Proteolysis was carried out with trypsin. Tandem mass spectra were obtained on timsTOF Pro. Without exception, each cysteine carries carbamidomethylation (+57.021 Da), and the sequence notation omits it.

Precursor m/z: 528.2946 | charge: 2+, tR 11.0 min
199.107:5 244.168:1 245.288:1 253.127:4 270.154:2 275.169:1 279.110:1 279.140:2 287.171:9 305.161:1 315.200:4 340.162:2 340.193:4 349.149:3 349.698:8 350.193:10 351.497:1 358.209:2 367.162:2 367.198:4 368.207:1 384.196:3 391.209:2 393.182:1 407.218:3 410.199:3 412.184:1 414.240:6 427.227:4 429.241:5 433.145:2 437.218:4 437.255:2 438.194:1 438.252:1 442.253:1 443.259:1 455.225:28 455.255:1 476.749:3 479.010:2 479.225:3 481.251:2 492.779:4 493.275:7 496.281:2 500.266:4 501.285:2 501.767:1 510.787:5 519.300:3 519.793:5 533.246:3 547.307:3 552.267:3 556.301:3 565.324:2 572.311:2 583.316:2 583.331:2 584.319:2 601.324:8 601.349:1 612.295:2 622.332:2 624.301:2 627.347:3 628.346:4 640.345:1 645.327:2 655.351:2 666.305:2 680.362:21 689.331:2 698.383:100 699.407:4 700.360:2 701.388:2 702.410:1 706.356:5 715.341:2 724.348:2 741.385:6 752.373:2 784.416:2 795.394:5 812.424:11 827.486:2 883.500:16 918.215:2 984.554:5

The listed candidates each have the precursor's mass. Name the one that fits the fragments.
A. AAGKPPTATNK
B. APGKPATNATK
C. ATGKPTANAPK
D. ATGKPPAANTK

C, ATGKPTANAPK.

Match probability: 99%
Fragment ions: 199.107 internal PT, 244.168 y2, 287.171 internal TGK, 315.200 y3, 340.193 b4-H2O, 349.698 y7(2+), 358.209 b4, 429.241 y4, 437.255 b5-H2O, 442.253 y9(2+), 455.225 internal PTANA, 455.255 b5, 492.779 y10(2+), 519.300 parent-H2O(2+), 519.793 parent-NH3(2+), 556.301 b6, 583.316 y6-H2O, 601.324 y6, 627.347 b7, 680.362 y7-H2O, 698.383 y7, 724.348 b8-NH3, 741.385 b8, 795.394 b9-NH3, 812.424 b9, 883.500 y9, 984.554 y10